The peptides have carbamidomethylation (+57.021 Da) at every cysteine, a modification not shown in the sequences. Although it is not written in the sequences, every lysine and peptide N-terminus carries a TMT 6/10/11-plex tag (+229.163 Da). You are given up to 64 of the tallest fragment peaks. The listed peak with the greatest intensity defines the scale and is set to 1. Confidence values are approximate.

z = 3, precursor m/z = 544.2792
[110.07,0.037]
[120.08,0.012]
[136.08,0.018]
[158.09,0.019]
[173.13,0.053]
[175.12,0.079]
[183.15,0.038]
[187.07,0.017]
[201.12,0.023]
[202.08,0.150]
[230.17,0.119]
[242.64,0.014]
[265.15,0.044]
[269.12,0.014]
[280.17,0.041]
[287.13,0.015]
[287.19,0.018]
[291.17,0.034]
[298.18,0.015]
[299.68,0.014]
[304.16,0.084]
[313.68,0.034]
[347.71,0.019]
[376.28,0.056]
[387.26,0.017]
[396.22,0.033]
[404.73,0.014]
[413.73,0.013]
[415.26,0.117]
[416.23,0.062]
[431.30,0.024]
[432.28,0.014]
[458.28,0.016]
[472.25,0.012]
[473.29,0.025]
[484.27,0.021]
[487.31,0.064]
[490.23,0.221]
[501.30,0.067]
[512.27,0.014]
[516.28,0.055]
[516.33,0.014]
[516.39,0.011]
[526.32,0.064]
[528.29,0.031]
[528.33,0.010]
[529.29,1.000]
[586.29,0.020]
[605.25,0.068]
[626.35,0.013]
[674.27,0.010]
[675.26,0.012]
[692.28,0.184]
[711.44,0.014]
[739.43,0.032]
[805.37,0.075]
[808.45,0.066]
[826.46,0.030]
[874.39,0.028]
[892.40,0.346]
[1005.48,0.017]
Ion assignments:
mz,ion
175.12,y1 +R
304.16,y2 +E
490.23,y4 +GE
605.25,y5 +N(deam)
692.28,y6 +S
805.37,y7 +L
892.40,y8 +S
1005.48,y9 +L
287.19,b1 +G
529.29,b3 +QN
626.35,b4 +P
739.43,b5 +L
826.46,b6 +S
158.09,y1-NH3
287.13,y2-NH3
674.27,y6-H2O
675.26,y6-NH3
874.39,y8-H2O
512.27,b3-NH3
808.45,b6-H2O
387.26,a2
501.30,a3
711.44,a5
173.13,LS-CO internal
187.07,GE internal
201.12,LS internal
280.17,PLS-H2O internal
298.18,PLS internal
230.17,tag ion
Rank 1: GQNPLSLSN(deam)GEER
ID confidence: secure
Also possible: none close
PTMs: deamidation on N9; Molecular formula: C64[13C]4H112N19[15N]O26; Calculated monoisotopic mass: 1629.8161 Da; Explained intensity: 71%; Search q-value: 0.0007; Measured neutral mass: 1629.816 Da; Stretches of unproven order: Q2-N3, G10-E11

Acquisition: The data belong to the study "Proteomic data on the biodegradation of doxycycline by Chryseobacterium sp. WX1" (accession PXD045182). Sample source (organism): Chryseobacterium sp. P567. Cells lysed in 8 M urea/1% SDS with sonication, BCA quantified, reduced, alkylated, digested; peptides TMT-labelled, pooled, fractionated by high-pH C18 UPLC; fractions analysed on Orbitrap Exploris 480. Sample conditions: strain: WX1; material: cells; time: 24 h; medium: doxycycline degradation medium. Enzymatic digestion was performed using trypsin. Instrument and fragmentation method: Orbitrap Exploris 480, HCD.